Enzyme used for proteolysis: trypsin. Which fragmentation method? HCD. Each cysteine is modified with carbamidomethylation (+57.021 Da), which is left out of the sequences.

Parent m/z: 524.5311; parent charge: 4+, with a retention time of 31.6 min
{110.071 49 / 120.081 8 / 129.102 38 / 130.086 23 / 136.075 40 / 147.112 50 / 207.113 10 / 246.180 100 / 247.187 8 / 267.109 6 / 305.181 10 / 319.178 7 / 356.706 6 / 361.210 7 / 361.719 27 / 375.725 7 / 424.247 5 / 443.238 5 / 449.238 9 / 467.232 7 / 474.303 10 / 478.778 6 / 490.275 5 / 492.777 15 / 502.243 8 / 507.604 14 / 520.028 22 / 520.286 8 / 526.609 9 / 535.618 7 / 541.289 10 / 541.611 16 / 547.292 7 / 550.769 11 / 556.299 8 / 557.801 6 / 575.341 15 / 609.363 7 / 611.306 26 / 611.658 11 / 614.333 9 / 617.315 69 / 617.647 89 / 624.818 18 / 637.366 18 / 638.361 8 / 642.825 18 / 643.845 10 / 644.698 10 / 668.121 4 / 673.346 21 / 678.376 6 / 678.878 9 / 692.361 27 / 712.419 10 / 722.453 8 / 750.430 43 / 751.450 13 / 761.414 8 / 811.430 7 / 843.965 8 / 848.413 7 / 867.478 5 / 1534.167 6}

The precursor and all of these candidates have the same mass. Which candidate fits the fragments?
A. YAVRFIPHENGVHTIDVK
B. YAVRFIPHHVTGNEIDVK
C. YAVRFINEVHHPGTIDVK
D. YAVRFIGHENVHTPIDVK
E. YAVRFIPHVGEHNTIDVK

Select A (YAVRFIPHENGVHTIDVK).

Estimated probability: 0.99
Assignments: y1 (147.112) | y2 (246.180) | y3 (361.210) | y5 (575.341) | y6^2+ (356.706) | y10^2+ (556.299) | y11^2+ (624.818) | y12^2+ (673.346) | y12^3+ (449.238) | y17^3+ (644.698) | b4 (490.275) | b5^2+ (319.178) | b6 (750.430) | b6^2+ (375.725) | b7^2+ (424.247) | b8^2+ (492.777) | b11^2+ (642.825) | b12^2+ (692.361) | b13^3+ (507.604) | b14^2+ (811.430) | b14^3+ (541.289) | b16^3+ (617.315) | y1-H2O (129.102) | y1-NH3 (130.086) | y10-H2O^2+ (547.292) | a2 (207.113) | parent-H2O^4+ (520.028) | parent-NH3^4+ (520.286) | internal HE (267.109) | H immonium (110.071) | F immonium (120.081) | Y immonium (136.075) | b16^3+ M+1 (617.647)